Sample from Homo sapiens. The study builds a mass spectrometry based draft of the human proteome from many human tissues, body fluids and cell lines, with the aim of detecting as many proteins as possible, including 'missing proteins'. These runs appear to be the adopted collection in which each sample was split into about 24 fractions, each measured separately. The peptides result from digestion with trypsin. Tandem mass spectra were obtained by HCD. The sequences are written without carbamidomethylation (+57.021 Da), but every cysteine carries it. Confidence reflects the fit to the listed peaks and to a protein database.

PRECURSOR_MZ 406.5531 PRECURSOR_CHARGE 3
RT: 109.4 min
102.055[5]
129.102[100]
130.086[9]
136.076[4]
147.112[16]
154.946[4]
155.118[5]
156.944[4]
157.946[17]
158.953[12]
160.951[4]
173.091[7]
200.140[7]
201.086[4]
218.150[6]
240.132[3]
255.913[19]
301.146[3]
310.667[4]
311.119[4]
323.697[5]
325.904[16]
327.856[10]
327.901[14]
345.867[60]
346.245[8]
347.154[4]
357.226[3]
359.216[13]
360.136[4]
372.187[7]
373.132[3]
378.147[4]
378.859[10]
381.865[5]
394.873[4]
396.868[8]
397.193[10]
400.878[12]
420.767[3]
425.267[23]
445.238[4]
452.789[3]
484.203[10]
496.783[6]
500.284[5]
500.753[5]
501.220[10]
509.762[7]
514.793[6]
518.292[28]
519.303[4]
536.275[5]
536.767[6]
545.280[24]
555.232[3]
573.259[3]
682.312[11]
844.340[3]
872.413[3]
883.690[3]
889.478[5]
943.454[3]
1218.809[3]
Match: KAEGDAKGDKAK (confident, 99%)
Calculated mass: 1216.6412 Da | Explained intensity: 48% | Bonds covered: 9 of 11 | Protein match: Non-histone chromosomal protein HMG-17 (HMGN2, P05204) | Position in protein: 5-16 | Precursor neutral mass: 1216.637 Da
Interpreted peaks:
102.055[5] = imm(E)
129.102[100] = y1-H2O
130.086[9] = y1-NH3
136.076[4] = unassigned
147.112[16] = y1
154.946[4] = unassigned
155.118[5] = unassigned
156.944[4] = unassigned
157.946[17] = unassigned
158.953[12] = unassigned
160.951[4] = unassigned
173.091[7] = unassigned
200.140[7] = b2
201.086[4] = unassigned
218.150[6] = y2
240.132[3] = unassigned
255.913[19] = unassigned
301.146[3] = unassigned
310.667[4] = unassigned
311.119[4] = unassigned
323.697[5] = y6(2+)
325.904[16] = unassigned
327.856[10] = unassigned
327.901[14] = unassigned
345.867[60] = unassigned
346.245[8] = y3
347.154[4] = unassigned
357.226[3] = unassigned
359.216[13] = y7(2+)
360.136[4] = unassigned
372.187[7] = int(GDAK)
373.132[3] = int(AEGD)
378.147[4] = unassigned
378.859[10] = unassigned
381.865[5] = unassigned
394.873[4] = unassigned
396.868[8] = unassigned
397.193[10] = unassigned
400.878[12] = precursor-NH3(3+)
420.767[3] = unassigned
425.267[23] = unassigned
445.238[4] = y9(2+)
452.789[3] = unassigned
484.203[10] = b5-NH3
496.783[6] = unassigned
500.284[5] = y5-H2O
500.753[5] = b10(2+)
501.220[10] = unassigned
509.762[7] = y10(2+)
514.793[6] = unassigned
518.292[28] = y5
519.303[4] = unassigned
536.275[5] = b11(2+)
536.767[6] = y11-NH3(2+)
545.280[24] = y11(2+)
555.232[3] = b6-NH3
573.259[3] = unassigned
682.312[11] = unassigned
844.340[3] = unassigned
872.413[3] = b9
883.690[3] = unassigned
889.478[5] = y9
943.454[3] = unassigned
1218.809[3] = unassigned